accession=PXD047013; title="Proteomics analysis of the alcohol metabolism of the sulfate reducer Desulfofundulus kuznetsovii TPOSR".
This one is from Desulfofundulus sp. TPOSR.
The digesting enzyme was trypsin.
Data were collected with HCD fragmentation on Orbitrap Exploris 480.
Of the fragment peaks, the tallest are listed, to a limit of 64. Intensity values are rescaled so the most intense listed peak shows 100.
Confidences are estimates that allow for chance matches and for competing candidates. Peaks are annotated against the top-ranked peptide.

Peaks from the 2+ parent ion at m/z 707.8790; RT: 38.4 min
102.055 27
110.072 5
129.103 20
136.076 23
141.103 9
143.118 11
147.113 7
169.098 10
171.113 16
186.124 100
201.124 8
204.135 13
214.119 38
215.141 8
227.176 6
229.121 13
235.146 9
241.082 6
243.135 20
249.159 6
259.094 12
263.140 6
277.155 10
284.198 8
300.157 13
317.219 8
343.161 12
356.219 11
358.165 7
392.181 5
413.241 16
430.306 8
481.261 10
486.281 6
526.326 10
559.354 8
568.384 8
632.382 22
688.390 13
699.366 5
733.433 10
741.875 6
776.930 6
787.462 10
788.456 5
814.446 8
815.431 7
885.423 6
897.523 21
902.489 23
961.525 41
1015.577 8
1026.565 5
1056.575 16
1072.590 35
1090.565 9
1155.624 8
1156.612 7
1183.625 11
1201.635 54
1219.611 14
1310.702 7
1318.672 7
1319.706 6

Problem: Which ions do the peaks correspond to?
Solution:
y(1) 147.113
y(2) 204.135
y(3) 317.219
y(4) 430.306
y(5) 559.354
y(6) 688.390
y(7) 787.462
y(8) 902.489
y(9) 1015.577
y(10) 1072.590
y(11) 1201.635
b(2) 214.119
b(3) 343.161
y(1)-H2O 129.103
y(11)-H2O 1183.625
a(2) 186.124
p-NH3²⁺ 699.366
internal LLG 284.198
internal EGL 300.157
internal ELL 356.219
internal VEE 358.165
internal ELLG 413.241
imm(E) 102.055

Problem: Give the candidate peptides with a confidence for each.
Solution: NVEGLDVEELLGK (confident, 99%)

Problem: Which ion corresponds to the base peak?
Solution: m/z 186.124 is due to a(2), that is, the first 2 residues (NV), charge 1+, minus CO.

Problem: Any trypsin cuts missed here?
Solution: Missed sites: 0.

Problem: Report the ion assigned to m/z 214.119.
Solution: The peak at m/z 214.119 is b(2): the first 2 residues (NV), charge 1+.

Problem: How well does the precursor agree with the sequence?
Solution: Theoretical m/z = 707.8748, thus error = +5.9 ppm.